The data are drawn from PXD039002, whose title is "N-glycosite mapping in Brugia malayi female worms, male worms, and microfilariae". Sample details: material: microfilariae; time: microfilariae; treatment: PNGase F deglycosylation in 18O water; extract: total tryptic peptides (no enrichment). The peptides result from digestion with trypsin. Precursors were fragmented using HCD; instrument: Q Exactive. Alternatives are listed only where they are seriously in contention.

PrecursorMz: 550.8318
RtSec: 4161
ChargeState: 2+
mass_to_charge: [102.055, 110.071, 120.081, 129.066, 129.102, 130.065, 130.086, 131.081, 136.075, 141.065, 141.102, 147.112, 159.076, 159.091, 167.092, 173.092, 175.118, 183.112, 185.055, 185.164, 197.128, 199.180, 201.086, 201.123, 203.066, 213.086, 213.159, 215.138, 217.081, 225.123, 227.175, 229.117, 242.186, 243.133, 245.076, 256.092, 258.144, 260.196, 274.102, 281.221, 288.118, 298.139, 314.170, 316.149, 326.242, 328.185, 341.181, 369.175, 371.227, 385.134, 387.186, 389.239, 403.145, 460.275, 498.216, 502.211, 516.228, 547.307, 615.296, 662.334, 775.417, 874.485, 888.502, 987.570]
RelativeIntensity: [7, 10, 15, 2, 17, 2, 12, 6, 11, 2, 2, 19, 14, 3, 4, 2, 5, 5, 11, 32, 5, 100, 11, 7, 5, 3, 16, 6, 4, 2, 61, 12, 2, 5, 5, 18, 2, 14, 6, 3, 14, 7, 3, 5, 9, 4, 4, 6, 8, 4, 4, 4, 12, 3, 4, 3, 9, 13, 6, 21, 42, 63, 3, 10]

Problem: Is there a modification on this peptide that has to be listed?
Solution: None.

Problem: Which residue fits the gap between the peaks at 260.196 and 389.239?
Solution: Difference 129.043, in line with glutamate (E) (residue mass 129.043).

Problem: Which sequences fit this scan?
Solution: ILVLDSAEIK
Chance of being right: 99%
Could also be: -

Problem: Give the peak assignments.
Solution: {"147.112": "y1", "260.196": "y2", "389.239": "y3", "460.275": "y4", "547.307": "y5", "662.334": "y6", "775.417": "y7", "874.485": "y8", "987.570": "y9", "227.175": "b2", "326.242": "b3", "129.102": "y1-H2O", "130.086": "y1-NH3", "242.186": "y2-H2O", "371.227": "y3-H2O", "199.180": "a2", "131.081": "int(SA-CO)", "141.065": "int(SA-H2O)", "159.076": "int(SA)", "173.092": "int(AE-CO)", "185.055": "int(DS-H2O)", "185.164": "int(LV-CO)", "201.086": "int(AE)", "201.123": "int(LD-CO)", "203.066": "int(DS)", "213.159": "int(LV)", "215.138": "int(EI-CO)", "225.123": "int(EI-H2O)", "229.117": "int(LD)", "243.133": "int(EI)", "256.092": "int(DSA-H2O)", "274.102": "int(DSA)", "288.118": "int(SAE)", "298.139": "int(LDS-H2O)", "314.170": "int(AEI)", "316.149": "int(LDS)", "328.185": "int(VLD)", "387.186": "int(LDSA)", "403.145": "int(DSAE)", "102.055": "Imm-E"}

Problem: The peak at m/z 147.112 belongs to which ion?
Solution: The ion y1 gives the peak at m/z 147.112; it corresponds to the last residue (K), charge 1+.

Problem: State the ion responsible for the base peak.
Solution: mz=199.180; ion=a2; description=the first 2 residues (IL), charge 1+, minus CO

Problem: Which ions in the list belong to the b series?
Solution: b2 and b3.

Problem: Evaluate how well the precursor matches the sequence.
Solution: theoretical_mz=550.8317; error=+0.2 ppm.